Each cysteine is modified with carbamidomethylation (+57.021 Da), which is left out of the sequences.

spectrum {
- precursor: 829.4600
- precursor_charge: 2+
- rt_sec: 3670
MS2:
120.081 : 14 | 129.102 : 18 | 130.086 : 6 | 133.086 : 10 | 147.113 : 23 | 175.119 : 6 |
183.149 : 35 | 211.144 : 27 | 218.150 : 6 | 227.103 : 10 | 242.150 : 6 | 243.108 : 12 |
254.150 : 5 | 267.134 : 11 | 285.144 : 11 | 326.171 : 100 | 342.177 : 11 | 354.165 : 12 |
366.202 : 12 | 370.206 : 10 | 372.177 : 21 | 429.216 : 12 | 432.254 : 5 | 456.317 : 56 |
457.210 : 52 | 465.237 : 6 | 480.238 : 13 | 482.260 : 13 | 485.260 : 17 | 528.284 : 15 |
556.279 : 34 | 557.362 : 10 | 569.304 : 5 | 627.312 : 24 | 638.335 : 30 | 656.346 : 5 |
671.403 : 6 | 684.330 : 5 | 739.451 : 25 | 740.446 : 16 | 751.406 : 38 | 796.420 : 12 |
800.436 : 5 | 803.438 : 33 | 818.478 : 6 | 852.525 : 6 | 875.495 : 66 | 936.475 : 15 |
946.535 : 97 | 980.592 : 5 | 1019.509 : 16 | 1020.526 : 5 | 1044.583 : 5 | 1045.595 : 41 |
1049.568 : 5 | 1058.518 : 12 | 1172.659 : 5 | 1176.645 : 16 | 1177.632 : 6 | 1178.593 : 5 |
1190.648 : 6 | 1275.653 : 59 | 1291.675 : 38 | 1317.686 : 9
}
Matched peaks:
120.081,imm(F)
129.102,a1
130.086,y1-NH3
147.113,y1
254.150,b2
326.171,internal PLD
456.317,y4
457.210,internal PLDM
482.260,b4
556.279,internal PLDMV
557.362,y5
627.312,internal PLDMVA
671.403,y6
751.406,y14++
818.478,y7
875.495,y8
946.535,y9
1045.595,y10
1176.645,y11
1291.675,y12
Sequence: [+43.0058]-IPLDMVAGFNTPLVK (90%)
Calculated monoisotopic mass: 1656.8909 Da
Precursor mass error: +8.8 ppm
Share of listed intensity explained: 54%
Backbone bonds with an ion: 12 of 14
From protein: BPI fold-containing family B member 1 (BPIFB1, Q8TDL5)
Residues: 112-126
Neutral mass: 1656.905 Da
Residues whose order the peaks leave open: P12-V14

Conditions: The sample was sourced from Homo sapiens. Protein digestion was performed with trypsin. Ions fragmented via HCD.